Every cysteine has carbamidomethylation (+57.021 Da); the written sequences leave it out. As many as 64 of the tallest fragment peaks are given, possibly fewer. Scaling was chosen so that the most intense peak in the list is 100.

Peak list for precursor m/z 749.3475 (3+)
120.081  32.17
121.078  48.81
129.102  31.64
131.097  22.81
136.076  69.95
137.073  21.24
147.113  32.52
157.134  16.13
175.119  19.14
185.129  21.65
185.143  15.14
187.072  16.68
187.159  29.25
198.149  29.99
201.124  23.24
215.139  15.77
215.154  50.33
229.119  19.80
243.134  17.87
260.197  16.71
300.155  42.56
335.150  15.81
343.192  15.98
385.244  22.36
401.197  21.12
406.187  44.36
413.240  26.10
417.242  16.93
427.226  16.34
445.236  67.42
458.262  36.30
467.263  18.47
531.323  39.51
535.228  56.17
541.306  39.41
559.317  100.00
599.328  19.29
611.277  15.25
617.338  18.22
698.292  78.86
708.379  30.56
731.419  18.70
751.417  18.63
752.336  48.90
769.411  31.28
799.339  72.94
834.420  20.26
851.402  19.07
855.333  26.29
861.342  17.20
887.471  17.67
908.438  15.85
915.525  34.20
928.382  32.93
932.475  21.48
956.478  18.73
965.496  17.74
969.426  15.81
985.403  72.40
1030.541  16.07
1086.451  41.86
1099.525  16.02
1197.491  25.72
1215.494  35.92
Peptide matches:
- IADILNEYVETGETYEACR, probability 0.99
Modified residues: only the fixed ones
Monoisotopic mass: 2245.0209 Da
Intensity explained: 38%
Backbone bonds with an ion: 15 of 18
Protein match: MA3 DOMAIN-CONTAINING TRANSLATION REGULATORY FACTOR 3 (MRF3, Q8W4Q4)
Position in protein: 285-303
Protein's organism: Arabidopsis thaliana
Order not fixed by the main ion series: I1-A2, L5-E7
Peak identities:
120.081  32.17 "?"
121.078  48.81 "?"
129.102  31.64 "?"
131.097  22.81 "?"
136.076  69.95 "Imm-Y"
137.073  21.24 "?"
147.113  32.52 "?"
157.134  16.13 "a2"
175.119  19.14 "y1"
185.129  21.65 "b2"
185.143  15.14 "?"
187.072  16.68 "?"
187.159  29.25 "?"
198.149  29.99 "?"
201.124  23.24 "?"
215.139  15.77 "?"
215.154  50.33 "?"
229.119  19.80 "?"
243.134  17.87 "?"
260.197  16.71 "?"
300.155  42.56 "b3"
335.150  15.81 "y2"
343.192  15.98 "?"
385.244  22.36 "a4"
401.197  21.12 "?"
406.187  44.36 "y3"
413.240  26.10 "b4"
417.242  16.93 "?"
427.226  16.34 "?"
445.236  67.42 "?"
458.262  36.30 "?"
467.263  18.47 "?"
531.323  39.51 "?"
535.228  56.17 "y4"
541.306  39.41 "?"
559.317  100.00 "?"
599.328  19.29 "?"
611.277  15.25 "?"
617.338  18.22 "?"
698.292  78.86 "y5"
708.379  30.56 "?"
731.419  18.70 "?"
751.417  18.63 "?"
752.336  48.90 "?"
769.411  31.28 "b7"
799.339  72.94 "y6"
834.420  20.26 "?"
851.402  19.07 "?"
855.333  26.29 "?"
861.342  17.20 "?"
887.471  17.67 "?"
908.438  15.85 "?"
915.525  34.20 "?"
928.382  32.93 "y7"
932.475  21.48 "b8"
956.478  18.73 "?"
965.496  17.74 "?"
969.426  15.81 "?"
985.403  72.40 "y8"
1030.541  16.07 "?"
1086.451  41.86 "y9"
1099.525  16.02 "?"
1197.491  25.72 "y10-H2O"
1215.494  35.92 "y10"

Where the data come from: The biological material was derived from Arabidopsis thaliana. Experimental condition: material: aerial parts; treatment: wind 4 m/s for 5 min; genotype: MKK1-TurboID transgenic. The instrument was Orbitrap Fusion Lumos.